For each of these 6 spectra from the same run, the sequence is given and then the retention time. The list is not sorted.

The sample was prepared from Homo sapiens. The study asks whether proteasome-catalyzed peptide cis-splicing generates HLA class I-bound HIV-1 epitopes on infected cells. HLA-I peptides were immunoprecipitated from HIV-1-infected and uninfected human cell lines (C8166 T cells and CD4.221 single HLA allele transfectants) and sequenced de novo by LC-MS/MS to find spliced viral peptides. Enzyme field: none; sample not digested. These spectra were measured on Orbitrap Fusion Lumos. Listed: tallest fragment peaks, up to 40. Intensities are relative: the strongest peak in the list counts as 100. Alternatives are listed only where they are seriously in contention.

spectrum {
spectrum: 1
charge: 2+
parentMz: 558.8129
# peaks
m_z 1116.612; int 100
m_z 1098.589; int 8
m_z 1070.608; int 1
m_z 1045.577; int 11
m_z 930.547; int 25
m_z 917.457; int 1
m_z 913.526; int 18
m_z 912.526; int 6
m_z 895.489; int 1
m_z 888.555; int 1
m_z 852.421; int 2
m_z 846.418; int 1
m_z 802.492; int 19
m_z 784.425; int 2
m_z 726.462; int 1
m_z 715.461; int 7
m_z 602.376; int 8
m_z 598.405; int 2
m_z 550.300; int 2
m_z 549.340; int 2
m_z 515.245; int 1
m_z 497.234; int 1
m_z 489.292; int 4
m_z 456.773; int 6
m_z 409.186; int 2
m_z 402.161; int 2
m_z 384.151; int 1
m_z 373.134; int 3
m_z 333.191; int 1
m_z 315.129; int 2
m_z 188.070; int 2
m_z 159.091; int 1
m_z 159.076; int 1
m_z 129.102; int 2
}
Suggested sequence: ADQSLIRKW (prob. 99%)
Fragment ions: 333.19: y2 | 489.29: y3 | 602.38: y4 | 715.46: y5 | 802.49: y6 | 930.55: y7 | 1045.58: y8 | 315.13: b3 | 402.16: b4 | 515.25: b5 | 784.43: b7 | 912.53: b8 | 913.53: y7-NH3 | 384.15: b4-H2O | 497.23: b5-H2O | 895.49: b8-NH3 | 159.08: a2 | 550.30: precursor-NH3 2+ | 1116.61: precursor | 159.09: Imm-W
Elution time: 36.4 minutes

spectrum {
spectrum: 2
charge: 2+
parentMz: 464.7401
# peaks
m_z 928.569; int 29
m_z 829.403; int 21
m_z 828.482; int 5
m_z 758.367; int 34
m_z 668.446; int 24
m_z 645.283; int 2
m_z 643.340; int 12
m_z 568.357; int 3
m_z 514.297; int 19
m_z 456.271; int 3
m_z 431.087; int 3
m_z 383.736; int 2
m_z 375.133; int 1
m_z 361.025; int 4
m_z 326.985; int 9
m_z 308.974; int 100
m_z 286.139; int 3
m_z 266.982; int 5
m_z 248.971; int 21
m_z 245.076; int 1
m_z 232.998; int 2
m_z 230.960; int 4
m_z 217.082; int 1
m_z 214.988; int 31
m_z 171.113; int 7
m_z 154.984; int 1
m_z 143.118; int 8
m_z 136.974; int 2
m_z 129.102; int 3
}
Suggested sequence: VADEPERI (prob. 99%)
Fragment ions: 514.30: y4 | 643.34: y5 | 758.37: y6 | 829.40: y7 | 171.11: b2 | 286.14: b3 | 143.12: a2
Elution time: 29.4 minutes

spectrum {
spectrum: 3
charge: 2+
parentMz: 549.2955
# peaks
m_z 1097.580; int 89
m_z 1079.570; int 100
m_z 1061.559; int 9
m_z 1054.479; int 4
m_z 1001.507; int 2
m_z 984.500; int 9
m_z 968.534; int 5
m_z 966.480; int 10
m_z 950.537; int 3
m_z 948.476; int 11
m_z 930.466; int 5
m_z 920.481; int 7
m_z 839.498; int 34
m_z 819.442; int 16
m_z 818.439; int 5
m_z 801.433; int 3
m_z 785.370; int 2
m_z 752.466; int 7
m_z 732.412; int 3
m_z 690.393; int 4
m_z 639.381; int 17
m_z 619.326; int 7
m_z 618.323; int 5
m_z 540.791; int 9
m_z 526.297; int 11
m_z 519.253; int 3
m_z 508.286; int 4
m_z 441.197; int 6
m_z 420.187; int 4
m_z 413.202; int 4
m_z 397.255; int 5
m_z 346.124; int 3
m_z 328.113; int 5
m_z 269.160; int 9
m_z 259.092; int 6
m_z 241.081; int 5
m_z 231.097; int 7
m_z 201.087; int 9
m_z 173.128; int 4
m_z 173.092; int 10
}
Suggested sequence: EESLLEKHL (prob. 99%)
Fragment ions: 269.16: y2 | 397.26: y3 | 526.30: y4 | 639.38: y5 | 752.47: y6 | 839.50: y7 | 968.53: y8 | 259.09: b2 | 346.12: b3 | 966.48: b8 | 508.29: y4-H2O | 950.54: y8-H2O | 241.08: b2-H2O | 328.11: b3-H2O | 441.20: b4-H2O | 948.48: b8-H2O | 231.10: a2 | 1097.58: precursor
Elution time: 36.9 minutes

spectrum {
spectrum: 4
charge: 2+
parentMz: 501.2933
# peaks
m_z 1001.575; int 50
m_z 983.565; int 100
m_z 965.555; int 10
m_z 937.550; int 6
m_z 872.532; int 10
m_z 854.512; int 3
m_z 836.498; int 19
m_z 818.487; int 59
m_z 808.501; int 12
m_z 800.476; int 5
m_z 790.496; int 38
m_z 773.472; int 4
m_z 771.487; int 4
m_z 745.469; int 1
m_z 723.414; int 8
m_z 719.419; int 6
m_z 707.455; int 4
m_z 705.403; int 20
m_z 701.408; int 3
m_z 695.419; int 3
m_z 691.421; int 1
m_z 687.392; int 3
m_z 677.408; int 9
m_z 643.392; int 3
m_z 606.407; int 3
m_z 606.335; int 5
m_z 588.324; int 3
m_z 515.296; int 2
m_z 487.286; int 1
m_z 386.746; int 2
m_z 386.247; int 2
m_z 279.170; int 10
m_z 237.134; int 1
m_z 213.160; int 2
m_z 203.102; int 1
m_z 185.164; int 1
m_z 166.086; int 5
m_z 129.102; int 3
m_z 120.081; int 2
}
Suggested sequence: ETKKHVLF (prob. 99%)
Fragment ions: 166.09: y1 | 279.17: y2 | 515.30: y4 | 643.39: y5 | 771.49: y6 | 386.25: y6 2+ | 872.53: y7 | 487.29: b4 | 723.41: b6 | 836.50: b7 | 606.34: b5-H2O | 705.40: b6-H2O | 818.49: b7-H2O | 203.10: a2 | 695.42: a6 | 808.50: a7 | 1001.58: precursor | 120.08: Imm-F
Elution time: 28.6 minutes

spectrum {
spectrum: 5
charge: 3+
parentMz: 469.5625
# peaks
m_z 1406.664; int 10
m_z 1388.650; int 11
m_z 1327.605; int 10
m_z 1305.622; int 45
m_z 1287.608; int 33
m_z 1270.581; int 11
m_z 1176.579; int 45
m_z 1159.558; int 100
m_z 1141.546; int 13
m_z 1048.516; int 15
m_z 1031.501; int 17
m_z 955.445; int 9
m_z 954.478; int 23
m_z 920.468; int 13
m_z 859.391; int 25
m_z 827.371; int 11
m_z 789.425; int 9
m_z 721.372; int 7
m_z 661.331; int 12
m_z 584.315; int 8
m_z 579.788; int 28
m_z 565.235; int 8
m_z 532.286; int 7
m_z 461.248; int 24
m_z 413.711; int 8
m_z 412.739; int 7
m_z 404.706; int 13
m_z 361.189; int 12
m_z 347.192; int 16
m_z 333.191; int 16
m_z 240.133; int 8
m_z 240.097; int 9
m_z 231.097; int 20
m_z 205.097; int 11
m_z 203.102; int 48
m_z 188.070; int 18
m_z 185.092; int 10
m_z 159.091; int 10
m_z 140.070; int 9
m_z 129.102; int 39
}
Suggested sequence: TEQQMKEAQKW (prob. 99%)
Fragment ions: 205.10: y1 | 333.19: y2 | 461.25: y3 | 532.29: y4 | 661.33: y5 | 789.43: y6 | 920.47: y7 | 1048.52: y8 | 1176.58: y9 | 1305.62: y10 | 231.10: b2 | 1031.50: y8-NH3 | 1159.56: y9-NH3 | 579.79: y9-H2O 2+ | 1287.61: y10-H2O | 203.10: a2 | 1406.66: precursor | 159.09: Imm-W
Elution time: 27.5 minutes

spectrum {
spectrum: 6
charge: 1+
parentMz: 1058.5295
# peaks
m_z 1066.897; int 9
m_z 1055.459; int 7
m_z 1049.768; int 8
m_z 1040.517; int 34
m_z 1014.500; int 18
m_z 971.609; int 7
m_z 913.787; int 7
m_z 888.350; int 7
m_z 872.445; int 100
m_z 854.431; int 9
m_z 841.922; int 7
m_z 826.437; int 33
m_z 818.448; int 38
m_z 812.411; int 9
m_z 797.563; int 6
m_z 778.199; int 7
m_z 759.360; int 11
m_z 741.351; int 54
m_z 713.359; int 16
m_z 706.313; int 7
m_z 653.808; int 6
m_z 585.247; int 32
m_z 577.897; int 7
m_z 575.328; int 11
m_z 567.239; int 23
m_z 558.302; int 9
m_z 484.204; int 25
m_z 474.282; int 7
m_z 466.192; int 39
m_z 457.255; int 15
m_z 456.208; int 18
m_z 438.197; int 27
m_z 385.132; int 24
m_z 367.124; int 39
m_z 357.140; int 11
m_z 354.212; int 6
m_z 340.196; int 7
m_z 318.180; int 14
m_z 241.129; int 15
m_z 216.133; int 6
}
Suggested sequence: (-17.03)-QEGSVTRLW (prob. 99%)
Fragment ions: 318.18: y2 | 474.28: y3 | 575.33: y4 | 818.45: y7 | 385.13: b4 | 484.20: b5 | 585.25: b6 | 741.35: b7 | 854.43: b8 | 558.30: y4-NH3 | 367.12: b4-H2O | 466.19: b5-H2O | 567.24: b6-H2O | 357.14: a4 | 456.21: a5 | 713.36: a7 | 826.44: a8 | 1040.52: precursor-H2O
Elution time: 67.6 minutes